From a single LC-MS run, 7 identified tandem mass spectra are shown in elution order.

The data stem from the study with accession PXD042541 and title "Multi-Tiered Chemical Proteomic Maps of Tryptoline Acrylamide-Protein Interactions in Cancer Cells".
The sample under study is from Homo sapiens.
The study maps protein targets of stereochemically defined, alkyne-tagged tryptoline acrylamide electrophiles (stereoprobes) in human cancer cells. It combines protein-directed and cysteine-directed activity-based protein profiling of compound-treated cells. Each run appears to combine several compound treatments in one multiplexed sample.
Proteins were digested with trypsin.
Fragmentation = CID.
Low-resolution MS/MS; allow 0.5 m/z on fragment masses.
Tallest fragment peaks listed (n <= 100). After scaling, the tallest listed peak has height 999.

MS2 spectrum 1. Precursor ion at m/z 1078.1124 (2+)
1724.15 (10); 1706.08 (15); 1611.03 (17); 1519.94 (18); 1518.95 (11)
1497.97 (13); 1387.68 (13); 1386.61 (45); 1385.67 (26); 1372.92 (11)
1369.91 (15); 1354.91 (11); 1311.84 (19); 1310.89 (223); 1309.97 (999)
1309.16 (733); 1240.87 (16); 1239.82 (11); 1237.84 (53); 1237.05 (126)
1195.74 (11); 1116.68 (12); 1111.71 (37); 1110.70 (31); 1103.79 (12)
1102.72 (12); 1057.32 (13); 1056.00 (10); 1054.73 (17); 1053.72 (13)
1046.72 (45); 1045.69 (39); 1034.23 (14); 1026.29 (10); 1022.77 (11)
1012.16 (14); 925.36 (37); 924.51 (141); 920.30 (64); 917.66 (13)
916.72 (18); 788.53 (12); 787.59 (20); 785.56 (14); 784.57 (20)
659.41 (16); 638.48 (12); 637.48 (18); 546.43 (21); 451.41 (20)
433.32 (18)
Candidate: (tmtpro)-QILQEEGPTAFWK(tmtpro) (prob. 90%)
Fragment matches:
mz,ion
451.41,y_1
637.48,y_2
784.57,y_3
1110.70,y_7
546.43,b_2
1045.69,b_6
1102.72,b_7

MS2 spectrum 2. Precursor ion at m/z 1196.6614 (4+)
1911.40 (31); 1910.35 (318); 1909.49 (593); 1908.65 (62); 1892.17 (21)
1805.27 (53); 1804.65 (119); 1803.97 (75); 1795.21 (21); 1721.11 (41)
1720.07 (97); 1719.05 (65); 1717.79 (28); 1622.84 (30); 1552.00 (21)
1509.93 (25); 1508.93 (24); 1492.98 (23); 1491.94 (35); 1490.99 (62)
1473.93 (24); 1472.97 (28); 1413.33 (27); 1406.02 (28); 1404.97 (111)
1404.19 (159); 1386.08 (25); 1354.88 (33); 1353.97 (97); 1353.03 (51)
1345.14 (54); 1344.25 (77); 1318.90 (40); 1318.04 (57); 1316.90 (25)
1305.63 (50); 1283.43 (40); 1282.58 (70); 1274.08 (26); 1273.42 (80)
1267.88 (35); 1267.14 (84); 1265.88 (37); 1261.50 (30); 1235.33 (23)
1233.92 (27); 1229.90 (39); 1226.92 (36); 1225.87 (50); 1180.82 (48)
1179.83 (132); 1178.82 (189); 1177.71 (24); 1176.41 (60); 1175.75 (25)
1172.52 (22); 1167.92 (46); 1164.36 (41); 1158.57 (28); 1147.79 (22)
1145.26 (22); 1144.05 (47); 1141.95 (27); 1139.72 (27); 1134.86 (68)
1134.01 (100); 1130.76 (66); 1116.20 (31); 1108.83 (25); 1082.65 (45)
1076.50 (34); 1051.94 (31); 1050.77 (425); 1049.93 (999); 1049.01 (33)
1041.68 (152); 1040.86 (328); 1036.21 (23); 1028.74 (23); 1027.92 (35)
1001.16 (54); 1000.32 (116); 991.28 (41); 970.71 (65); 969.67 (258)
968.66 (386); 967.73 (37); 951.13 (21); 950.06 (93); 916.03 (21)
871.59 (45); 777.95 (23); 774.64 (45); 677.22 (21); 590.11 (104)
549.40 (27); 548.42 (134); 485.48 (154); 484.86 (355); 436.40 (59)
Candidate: (tmtpro)-EVEQPRPQDSNLSLTVPAPTVAATPQLVTSSSPLPPPEPK(tmtpro) (prob. 90%)
Fragment matches:
mz,ion
548.42,y_2
774.64,y_4
871.59,y_5
968.66,y_6
484.86,y_6^2+
1178.82,y_8
590.11,y_8^2+
1265.88,y_9
1000.32,b_15^2+
1049.93,b_16^2+
1134.01,b_18^2+
1404.19,b_24^2+
1908.65,b_34^2+
1273.42,b_21-H2O^2+
549.40,y_2 M+1
969.67,y_6 M+1
1179.83,y_8 M+1

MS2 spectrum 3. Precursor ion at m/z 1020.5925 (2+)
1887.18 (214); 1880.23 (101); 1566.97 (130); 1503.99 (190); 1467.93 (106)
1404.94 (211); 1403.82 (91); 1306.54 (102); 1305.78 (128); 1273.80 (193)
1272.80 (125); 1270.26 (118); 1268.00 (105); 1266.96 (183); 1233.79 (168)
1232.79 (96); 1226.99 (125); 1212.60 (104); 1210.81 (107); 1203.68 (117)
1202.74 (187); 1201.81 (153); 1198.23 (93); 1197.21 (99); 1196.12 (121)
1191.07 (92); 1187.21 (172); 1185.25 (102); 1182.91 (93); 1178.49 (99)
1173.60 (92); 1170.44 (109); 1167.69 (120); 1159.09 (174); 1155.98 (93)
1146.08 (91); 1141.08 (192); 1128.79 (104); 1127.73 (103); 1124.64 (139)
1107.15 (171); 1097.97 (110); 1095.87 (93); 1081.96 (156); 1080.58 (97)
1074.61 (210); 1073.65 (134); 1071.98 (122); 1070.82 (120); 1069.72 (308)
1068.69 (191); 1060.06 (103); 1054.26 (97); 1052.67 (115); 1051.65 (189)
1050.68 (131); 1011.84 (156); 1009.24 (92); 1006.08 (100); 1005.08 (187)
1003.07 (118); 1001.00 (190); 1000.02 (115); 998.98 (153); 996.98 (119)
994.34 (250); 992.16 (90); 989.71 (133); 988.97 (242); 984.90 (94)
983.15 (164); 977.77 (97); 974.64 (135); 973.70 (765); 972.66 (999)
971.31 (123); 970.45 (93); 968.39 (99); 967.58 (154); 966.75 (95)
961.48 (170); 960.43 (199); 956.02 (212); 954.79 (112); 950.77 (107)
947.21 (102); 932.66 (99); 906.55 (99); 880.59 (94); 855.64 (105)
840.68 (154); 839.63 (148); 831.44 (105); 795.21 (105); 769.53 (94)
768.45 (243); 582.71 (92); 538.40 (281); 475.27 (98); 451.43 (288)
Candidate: (tmtpro)-GIVEQEIQAMVSK(tmtpro) (prob. 90%)
Fragment matches:
mz,ion
451.43,y_1
538.40,y_2
768.45,y_4
839.63,y_5
967.58,y_6
1080.58,y_7
475.27,b_2
831.44,b_5
960.43,b_6
1073.65,b_7
1201.81,b_8
1272.80,b_9
1403.82,b_10
1011.84,parent-H2O^2+
769.53,y_4 M+1
968.39,y_6 M+1

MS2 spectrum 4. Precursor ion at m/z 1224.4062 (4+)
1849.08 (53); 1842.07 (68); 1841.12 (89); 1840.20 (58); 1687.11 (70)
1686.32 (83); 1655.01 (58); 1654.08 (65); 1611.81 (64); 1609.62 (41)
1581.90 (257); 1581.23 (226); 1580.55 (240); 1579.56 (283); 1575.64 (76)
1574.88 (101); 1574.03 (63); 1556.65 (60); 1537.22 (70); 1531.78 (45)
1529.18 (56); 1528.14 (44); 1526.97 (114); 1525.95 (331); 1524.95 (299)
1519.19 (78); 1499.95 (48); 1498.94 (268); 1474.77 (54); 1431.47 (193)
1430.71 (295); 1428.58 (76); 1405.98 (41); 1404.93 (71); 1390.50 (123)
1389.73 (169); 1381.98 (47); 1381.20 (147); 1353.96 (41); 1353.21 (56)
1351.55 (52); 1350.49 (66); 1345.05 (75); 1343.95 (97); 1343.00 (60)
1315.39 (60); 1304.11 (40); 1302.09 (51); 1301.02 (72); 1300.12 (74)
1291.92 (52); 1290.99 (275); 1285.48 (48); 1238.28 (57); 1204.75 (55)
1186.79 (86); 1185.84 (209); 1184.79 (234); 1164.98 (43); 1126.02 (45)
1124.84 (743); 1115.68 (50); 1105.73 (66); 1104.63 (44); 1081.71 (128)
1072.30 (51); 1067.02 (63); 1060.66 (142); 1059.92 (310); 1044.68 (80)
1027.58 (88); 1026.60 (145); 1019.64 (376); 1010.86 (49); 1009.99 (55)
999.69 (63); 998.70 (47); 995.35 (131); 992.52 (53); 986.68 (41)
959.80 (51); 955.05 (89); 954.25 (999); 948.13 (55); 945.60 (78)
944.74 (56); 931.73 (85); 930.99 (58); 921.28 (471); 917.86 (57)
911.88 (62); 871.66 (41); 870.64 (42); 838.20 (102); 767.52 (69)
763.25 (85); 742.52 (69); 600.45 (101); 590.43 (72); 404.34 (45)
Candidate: (tmtpro)-VAYEGSDSEK(tmtpro)GEGAEPLK(tmtpro)VPVWEPQDWQQQLVNIR (prob. 99%)
Fragment matches:
mz,ion
742.52,y_6
870.64,y_7
998.70,y_8
1184.79,y_9
1524.95,y_12
763.25,y_12^2+
1654.08,y_13
1840.20,y_14
1389.73,y_20^2+
404.34,b_1
767.52,b_4
1026.60,b_7
838.20,b_10^2+
995.35,b_14^2+
1059.92,b_15^2+
1164.98,b_17^2+
1381.20,b_18^2+
921.28,b_18^3+
1430.71,b_19^2+
954.25,b_19^3+
1019.64,b_21^3+
1081.71,b_22^3+
1686.32,b_23^2+
1498.94,b_32^3+
1027.58,b_7 M+1
1185.84,y_9 M+1
1525.95,y_12 M+1
1655.01,y_13 M+1

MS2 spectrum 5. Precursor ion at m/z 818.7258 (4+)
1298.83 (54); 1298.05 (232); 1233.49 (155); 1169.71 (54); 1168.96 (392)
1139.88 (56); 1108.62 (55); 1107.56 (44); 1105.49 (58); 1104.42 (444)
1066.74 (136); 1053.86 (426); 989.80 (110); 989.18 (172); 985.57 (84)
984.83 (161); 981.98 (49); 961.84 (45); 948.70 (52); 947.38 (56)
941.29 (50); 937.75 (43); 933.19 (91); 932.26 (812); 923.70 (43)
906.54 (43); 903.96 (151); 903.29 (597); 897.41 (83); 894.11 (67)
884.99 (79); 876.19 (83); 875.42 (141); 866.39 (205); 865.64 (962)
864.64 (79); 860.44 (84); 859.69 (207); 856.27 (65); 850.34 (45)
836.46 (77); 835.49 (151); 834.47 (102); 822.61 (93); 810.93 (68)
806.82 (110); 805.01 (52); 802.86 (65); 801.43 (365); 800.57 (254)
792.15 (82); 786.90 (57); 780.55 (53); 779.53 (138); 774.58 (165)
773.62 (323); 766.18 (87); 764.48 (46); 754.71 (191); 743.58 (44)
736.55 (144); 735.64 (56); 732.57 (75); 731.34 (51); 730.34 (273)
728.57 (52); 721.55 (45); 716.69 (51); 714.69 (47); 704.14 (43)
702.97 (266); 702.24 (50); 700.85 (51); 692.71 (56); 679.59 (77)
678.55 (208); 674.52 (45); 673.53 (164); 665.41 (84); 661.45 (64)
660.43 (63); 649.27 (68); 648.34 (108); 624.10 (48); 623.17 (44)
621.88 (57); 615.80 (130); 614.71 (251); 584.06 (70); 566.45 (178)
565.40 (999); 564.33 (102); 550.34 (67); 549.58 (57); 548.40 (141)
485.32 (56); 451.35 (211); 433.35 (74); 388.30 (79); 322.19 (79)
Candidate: (tmtpro)-AQVYVPLK(tmtpro)ELLNETEEEINK(tmtpro) (prob. 99%)
Fragment matches:
mz,ion
451.35,y_1
565.40,y_2
678.55,y_3
865.64,b_5
754.71,b_8^2+
875.42,b_10^2+
932.26,b_11^2+
989.18,b_12^2+
1053.86,b_13^2+
1104.42,b_14^2+
1168.96,b_15^2+
1233.49,b_16^2+
1298.05,b_17^2+
548.40,y_2-NH3
549.58,y_2-NH3 M+1
566.45,y_2 M+1
679.59,y_3 M+1

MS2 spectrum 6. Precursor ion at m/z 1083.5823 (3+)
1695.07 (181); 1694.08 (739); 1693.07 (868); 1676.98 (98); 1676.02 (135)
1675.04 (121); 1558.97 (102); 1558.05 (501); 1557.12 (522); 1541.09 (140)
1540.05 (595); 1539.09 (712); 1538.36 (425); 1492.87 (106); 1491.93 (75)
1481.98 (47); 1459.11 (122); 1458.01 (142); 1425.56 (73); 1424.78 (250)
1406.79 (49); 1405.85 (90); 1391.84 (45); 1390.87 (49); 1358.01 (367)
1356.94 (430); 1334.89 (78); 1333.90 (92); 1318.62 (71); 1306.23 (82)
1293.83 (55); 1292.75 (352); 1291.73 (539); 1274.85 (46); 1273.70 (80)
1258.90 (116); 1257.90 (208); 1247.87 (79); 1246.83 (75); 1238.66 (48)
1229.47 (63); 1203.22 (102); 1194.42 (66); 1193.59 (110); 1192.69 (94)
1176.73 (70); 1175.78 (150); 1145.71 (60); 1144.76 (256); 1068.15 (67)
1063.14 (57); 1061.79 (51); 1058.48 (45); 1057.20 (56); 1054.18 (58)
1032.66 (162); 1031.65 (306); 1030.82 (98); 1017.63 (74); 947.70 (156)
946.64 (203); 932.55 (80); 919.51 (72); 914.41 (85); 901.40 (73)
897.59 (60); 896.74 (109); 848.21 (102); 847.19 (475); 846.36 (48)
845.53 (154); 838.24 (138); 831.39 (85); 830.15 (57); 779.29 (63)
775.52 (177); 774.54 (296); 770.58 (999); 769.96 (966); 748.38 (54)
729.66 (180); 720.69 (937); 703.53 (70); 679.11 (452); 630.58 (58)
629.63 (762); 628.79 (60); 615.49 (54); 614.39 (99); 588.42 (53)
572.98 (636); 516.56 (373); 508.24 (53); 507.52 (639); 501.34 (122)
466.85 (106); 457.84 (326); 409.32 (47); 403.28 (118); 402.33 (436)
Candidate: (tmtpro)-GPEDQTVLLVTVPDFSATQTAC(cam)LVNLR (prob. 99%)
Fragment matches:
mz,ion
402.33,y_3
501.34,y_4
614.39,y_5
774.54,y_6
845.53,y_7
946.64,y_8
1175.78,y_10
1246.83,y_11
1333.90,y_12
1693.07,y_15
847.19,y_15^2+
896.74,y_16^2+
588.42,b_3
703.53,b_4
831.39,b_5
932.55,b_6
466.85,b_6^2+
1031.65,b_7
516.56,b_7^2+
1144.76,b_8
572.98,b_8^2+
1257.90,b_9
629.63,b_9^2+
1356.94,b_10
1458.01,b_11
729.66,b_11^2+
1557.12,b_12
838.24,y_15-H2O^2+
403.28,y_3 M+1
775.52,y_6 M+1
846.36,y_7 M+1
947.70,y_8 M+1
1032.66,b_7 M+1
1145.71,b_8 M+1
1176.73,y_10 M+1
1258.90,b_9 M+1
1334.89,y_12 M+1
1358.01,b_10 M+1
1459.11,b_11 M+1
1558.05,b_12 M+1
1694.08,y_15 M+1

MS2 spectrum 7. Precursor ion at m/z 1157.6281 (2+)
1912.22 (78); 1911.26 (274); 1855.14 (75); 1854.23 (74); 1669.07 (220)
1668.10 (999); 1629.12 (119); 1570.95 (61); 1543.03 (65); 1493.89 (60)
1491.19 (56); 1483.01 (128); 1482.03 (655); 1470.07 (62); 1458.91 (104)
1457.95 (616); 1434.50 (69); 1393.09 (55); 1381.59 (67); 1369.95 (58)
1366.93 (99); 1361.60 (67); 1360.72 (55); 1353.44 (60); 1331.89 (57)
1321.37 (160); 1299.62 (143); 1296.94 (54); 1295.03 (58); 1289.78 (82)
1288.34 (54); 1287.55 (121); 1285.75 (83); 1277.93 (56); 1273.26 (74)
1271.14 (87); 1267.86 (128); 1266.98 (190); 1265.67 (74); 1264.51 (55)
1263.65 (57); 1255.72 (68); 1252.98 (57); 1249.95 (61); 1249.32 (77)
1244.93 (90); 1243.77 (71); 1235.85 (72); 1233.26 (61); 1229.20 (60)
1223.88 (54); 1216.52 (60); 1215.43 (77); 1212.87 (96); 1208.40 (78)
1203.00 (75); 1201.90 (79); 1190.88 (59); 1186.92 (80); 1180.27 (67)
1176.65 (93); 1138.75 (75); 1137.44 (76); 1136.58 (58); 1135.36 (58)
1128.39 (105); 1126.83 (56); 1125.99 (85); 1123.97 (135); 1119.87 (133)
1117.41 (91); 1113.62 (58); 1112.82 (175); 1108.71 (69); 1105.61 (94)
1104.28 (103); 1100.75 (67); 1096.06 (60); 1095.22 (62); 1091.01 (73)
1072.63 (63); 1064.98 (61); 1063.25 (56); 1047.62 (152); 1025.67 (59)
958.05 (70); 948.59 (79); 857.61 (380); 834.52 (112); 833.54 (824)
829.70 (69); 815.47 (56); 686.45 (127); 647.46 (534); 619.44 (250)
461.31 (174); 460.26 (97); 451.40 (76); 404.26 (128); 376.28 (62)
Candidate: (tmtpro)-VGWPLPAIEVDFPEGIDR (prob. 99%)
Fragment matches:
mz,ion
460.26,y_4
686.45,y_6
833.54,y_7
948.59,y_8
1047.62,y_9
1176.65,y_10
1289.78,y_11
1360.72,y_12
1457.95,y_13
1570.95,y_14
1668.10,y_15
1854.23,y_16
1911.26,y_17
404.26,b_1
461.31,b_2
647.46,b_3
857.61,b_5
1025.67,b_7
1138.75,b_8
1366.93,b_10
1482.03,b_11
1629.12,b_12
815.47,y_7-H2O
1249.95,b_9-H2O
376.28,a_1
619.44,a_3
829.70,a_5
834.52,y_7 M+1
1458.91,y_13 M+1
1483.01,b_11 M+1
1669.07,y_15 M+1